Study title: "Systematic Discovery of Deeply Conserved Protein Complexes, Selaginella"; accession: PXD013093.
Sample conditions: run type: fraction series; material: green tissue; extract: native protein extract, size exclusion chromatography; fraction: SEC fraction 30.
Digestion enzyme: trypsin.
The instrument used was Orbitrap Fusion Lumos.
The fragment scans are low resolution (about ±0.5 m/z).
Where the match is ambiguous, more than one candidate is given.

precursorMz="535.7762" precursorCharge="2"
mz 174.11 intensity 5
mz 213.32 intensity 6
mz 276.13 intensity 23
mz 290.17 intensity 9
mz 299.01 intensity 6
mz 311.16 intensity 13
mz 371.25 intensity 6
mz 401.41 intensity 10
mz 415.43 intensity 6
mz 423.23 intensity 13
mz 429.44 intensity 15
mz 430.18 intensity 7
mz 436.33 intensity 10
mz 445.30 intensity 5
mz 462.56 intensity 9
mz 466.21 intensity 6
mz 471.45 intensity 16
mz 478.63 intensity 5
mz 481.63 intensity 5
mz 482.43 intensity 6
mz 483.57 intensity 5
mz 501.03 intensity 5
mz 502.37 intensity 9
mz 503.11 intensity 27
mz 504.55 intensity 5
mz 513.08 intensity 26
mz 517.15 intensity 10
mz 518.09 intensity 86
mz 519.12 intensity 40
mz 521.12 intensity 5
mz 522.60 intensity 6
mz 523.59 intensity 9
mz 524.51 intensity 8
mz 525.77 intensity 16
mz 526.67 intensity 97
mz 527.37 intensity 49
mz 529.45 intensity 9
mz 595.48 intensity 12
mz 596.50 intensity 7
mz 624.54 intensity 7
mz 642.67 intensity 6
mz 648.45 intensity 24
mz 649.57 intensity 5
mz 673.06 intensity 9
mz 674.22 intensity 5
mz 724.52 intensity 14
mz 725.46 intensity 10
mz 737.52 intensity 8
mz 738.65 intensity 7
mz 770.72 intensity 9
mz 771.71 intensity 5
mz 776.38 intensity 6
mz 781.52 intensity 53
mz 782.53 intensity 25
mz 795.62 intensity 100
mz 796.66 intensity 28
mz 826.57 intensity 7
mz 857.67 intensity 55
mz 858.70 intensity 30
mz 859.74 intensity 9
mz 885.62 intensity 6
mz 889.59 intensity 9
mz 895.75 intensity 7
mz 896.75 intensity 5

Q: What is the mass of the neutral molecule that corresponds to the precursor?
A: Applying (m/z − 1.00728) × 2 yields 1069.538 Da.

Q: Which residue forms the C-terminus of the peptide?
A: Arginine, symbol R.

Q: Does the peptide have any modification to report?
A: Yes. Present: oxidation on M6.

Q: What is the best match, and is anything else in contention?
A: FQFIVM[+15.9949]NR
Conf.: near certain
Other candidates: n/a

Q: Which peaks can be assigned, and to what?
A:
276.13 b2+
423.23 b3+
436.33 y3+
462.56 y7++
526.67 p-H2O++
648.45 y5+
649.57 y5+ isotope
795.62 y6+
796.66 y6+ isotope

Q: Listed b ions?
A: b2 and b3.

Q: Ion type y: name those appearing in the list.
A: y3, y5, y6 and y7.

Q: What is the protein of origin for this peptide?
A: mRNA-decapping enzyme-like protein (SELMODRAFT_104789, D8RZ35), residues 71 to 78 (not unique: other genes encoding it, 1).

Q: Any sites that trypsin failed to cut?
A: No missed sites.